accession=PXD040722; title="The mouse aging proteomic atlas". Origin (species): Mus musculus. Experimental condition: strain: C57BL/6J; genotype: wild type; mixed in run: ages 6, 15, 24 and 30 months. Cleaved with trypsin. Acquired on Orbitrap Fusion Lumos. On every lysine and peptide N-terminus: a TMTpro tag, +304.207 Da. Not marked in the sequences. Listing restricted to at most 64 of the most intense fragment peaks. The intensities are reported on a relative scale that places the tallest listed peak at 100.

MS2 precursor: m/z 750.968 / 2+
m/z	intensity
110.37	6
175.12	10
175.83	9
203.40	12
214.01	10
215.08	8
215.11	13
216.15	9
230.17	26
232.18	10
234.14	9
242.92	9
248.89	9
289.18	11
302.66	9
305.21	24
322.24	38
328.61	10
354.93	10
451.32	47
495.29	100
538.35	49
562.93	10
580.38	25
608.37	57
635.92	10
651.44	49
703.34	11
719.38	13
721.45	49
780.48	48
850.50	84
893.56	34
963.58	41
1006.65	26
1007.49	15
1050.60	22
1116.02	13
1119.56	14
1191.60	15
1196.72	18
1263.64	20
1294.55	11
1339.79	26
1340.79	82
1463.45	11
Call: W(+3.99)LLELSK
Chance of being right: 0.90
Alternative assignments: none in contention
Molecular formula: C58[13C]14H119N11[15N]4O18
Monoisotopic mass: 1499.9209 Da
Share of listed intensity explained: 57%
Bond coverage: 6 of 6
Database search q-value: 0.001
Protein: Glycogen debranching enzyme (Agl, F8VPN4)
Organism: Mus musculus
Precursor neutral mass: 1499.921 Da
Order taken from the database: none
Assignments:
whole tag: 305.21
y1+: 451.32
b1+: 495.29
y2+: 538.35
a2+: 580.38
b2+: 608.37
y3+: 651.44
b3+: 721.45
y4+: 780.48
b4+: 850.50
y5+: 893.56
b5+: 963.58
y6+: 1006.65
b6+: 1050.60